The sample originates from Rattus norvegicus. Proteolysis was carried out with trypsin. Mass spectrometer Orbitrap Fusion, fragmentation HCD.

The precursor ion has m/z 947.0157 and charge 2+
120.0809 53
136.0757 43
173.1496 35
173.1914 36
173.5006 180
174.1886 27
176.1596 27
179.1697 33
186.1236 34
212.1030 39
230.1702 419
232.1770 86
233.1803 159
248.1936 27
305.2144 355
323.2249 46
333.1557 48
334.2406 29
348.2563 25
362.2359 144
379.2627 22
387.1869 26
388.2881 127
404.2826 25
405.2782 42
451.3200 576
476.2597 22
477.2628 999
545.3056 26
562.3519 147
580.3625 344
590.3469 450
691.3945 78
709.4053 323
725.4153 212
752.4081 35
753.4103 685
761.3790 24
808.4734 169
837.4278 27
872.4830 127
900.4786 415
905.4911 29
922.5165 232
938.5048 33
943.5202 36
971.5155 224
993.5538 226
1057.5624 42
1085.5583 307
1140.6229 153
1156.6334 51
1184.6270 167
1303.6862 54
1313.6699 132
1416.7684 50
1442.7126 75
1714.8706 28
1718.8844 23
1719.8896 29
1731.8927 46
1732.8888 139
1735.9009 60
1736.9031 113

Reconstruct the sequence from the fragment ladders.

The 2+ precursor at m/z 947.0157 corresponds to a neutral mass of 1892.017 Da.

Take water plus a proton (19.018) as the start and read the y series from the C-terminus:
y1 451.3200: +432.3022 = K(+304.21)
y2 580.3625: +129.0425 = E
y3 709.4053: +129.0428 = E
y4 808.4734: +99.0681 = V
y5 922.5165: +114.0431 = N
y6 993.5538: +71.0373 = A
y7 1140.6229: +147.0691 = F
y8 1303.6862: +163.0633 = Y
y9 1416.7684: +113.0822 = L/I
Mass difference, last y ion to MH+: 476.26 = a gap that may be D + G, after taking off the terminal +304.21 (this step gives no order)

b ions: N-terminus first, starting mass one proton (1.007):
b1 362.2359: +361.2286 = G with the terminal +304.21
b2 477.2628: +115.0269 = D
b3 590.3469: +113.0841 = L/I
b4 753.4103: +163.0634 = Y
b5 900.4786: +147.0683 = F
b6 971.5155: +71.0369 = A
b7 1085.5583: +114.0428 = N
b8 1184.6270: +99.0687 = V
b9 1313.6699: +129.0429 = E
b10 1442.7126: +129.0427 = E
Last b -> MH+ - H2O (whole peptide): 432.30 = K(+304.21)

The assignment is [+304.2071]-GDLYFANVEEK[+304.2071], and calculation gives its mass as 1892.018 Da. These steps cannot tell L from I.

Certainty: 0.99
Peak assignments:
451.3200  y1 +K[+304.2071]
580.3625  y2 +E
709.4053  y3 +E
808.4734  y4 +V
922.5165  y5 +N
993.5538  y6 +A
1140.6229  y7 +F
1303.6862  y8 +Y
1416.7684  y9 +L
362.2359  b1 +[+304.2071]-G
477.2628  b2 +D
590.3469  b3 +L
753.4103  b4 +Y
900.4786  b5 +F
971.5155  b6 +A
1085.5583  b7 +N
1184.6270  b8 +V
1313.6699  b9 +E
1442.7126  b10 +E
691.3945  y3-H2O
905.4911  y5-NH3
334.2406  a1
562.3519  a3
725.4153  a4
872.4830  a5
943.5202  a6
1057.5624  a7
1156.6334  a8
938.5048  precursor-NH3(2+)
333.1557  internal FAN
120.0809  immonium F
136.0757  immonium Y
305.2144  tag ion